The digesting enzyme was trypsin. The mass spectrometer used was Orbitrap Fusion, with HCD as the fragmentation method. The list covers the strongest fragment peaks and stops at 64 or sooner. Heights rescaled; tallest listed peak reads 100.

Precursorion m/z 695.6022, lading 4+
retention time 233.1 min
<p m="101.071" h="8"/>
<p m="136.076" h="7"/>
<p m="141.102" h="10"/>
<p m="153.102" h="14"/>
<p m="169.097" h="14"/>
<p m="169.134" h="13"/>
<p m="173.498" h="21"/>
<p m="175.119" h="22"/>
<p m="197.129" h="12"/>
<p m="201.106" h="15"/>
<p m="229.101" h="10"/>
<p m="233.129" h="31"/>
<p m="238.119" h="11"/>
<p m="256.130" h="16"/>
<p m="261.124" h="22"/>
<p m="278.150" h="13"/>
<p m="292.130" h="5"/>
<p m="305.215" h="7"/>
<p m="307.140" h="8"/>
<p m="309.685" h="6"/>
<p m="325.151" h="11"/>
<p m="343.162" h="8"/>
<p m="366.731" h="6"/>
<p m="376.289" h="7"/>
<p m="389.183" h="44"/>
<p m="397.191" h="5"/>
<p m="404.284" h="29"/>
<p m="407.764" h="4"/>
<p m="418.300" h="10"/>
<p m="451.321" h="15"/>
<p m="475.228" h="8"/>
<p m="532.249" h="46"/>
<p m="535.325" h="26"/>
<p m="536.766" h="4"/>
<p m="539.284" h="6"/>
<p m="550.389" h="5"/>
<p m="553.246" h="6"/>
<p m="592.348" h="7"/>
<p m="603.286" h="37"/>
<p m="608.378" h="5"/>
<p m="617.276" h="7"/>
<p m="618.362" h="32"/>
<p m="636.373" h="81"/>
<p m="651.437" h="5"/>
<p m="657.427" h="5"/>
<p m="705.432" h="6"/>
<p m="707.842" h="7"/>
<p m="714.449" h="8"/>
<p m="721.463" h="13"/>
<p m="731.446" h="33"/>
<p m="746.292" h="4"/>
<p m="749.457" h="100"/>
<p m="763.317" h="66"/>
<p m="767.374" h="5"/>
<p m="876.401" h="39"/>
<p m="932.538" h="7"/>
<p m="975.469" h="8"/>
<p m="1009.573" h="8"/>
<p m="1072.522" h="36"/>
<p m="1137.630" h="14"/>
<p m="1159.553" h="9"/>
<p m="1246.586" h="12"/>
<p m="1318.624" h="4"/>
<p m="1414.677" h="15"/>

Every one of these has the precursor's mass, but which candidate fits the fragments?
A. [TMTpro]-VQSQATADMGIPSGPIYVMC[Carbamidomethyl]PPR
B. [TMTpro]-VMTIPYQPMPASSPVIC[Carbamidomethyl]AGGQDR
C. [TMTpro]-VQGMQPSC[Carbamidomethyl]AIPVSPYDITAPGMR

B, sequence [TMTpro]-VMTIPYQPMPASSPVIC[Carbamidomethyl]AGGQDR. Matching b and y ions: 2 for A, 20 for B and 2 for C.

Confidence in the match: 0.99
Peaks accounted for:
749.46: b_4
636.37: b_3
763.32: y_7
532.25: y_5
389.18: internal-PYQ
876.40: y_8
603.29: y_6
1072.52: y_10
731.45: b_4-H2O
618.36: b_3-H2O
233.13: internal-PY-CO
404.28: b_1
535.33: b_2
175.12: y_1
261.12: internal-PY
256.13: internal-PAS
1414.68: y_14
201.11: internal-PM-CO
1137.63: b_7
169.10: internal-PA
169.13: internal-PV-CO
721.46: a_4
197.13: internal-PV
1246.59: y_12
238.12: y_4++
229.10: internal-PM
141.10: internal-PA-CO
1159.55: y_11
975.47: y_9
475.23: y_4
343.16: internal-PASS
1009.57: b_6
101.07: Q immonium
136.08: Y immonium
617.28: internal-PYQPM
707.84: y_14++
376.29: a_1
305.22: intact tag
539.28: internal-PASSPV
292.13: internal-YQ
608.38: a_3
397.19: internal-PMPA
746.29: y_7-NH3
536.77: y_10++